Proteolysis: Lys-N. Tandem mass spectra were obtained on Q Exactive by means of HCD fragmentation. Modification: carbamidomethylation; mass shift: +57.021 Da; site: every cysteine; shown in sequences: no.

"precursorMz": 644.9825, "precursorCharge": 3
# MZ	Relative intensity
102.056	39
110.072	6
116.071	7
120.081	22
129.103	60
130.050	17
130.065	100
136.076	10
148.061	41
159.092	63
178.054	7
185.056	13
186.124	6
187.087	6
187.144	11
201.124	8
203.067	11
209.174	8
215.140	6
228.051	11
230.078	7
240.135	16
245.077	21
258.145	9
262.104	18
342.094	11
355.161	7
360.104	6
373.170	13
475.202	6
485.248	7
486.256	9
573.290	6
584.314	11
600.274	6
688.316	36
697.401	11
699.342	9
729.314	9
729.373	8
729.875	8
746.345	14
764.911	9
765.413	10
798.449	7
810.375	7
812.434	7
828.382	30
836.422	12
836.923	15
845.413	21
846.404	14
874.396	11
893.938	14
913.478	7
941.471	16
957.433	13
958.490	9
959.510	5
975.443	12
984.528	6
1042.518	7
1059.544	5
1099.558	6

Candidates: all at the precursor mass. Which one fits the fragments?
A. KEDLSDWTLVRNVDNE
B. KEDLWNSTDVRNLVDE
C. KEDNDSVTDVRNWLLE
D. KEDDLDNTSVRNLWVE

A, that is, KEDLSDWTLVRNVDNE.

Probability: 99%
Interpreted peaks: 102.06 -> immonium E, 130.05 -> y1-H2O, 148.06 -> y1, 159.09 -> immonium W, 185.06 -> internal SD-H2O, 187.09 -> b3++, 187.14 -> internal TL-CO, 201.12 -> internal LS, 203.07 -> internal SD, 215.14 -> internal TL, 230.08 -> internal DN, 240.14 -> b2-H2O, 245.08 -> y2-NH3, 258.15 -> b2, 262.10 -> y2, 355.16 -> b3-H2O, 360.10 -> y3-NH3, 373.17 -> b3, 485.25 -> internal RNVD, 486.26 -> b4, 573.29 -> b5, 688.32 -> b6, 729.31 -> y6-NH3, 729.37 -> b12++, 729.88 -> b12++ isotope, 746.35 -> y6, 828.38 -> y7-NH3, 836.42 -> b14++, 836.92 -> b14++ isotope, 845.41 -> y7, 846.40 -> a7, 874.40 -> b7, 941.47 -> y8-NH3, 957.43 -> b8-H2O, 958.49 -> y8, 975.44 -> b8, 1042.52 -> y9-NH3, 1059.54 -> y9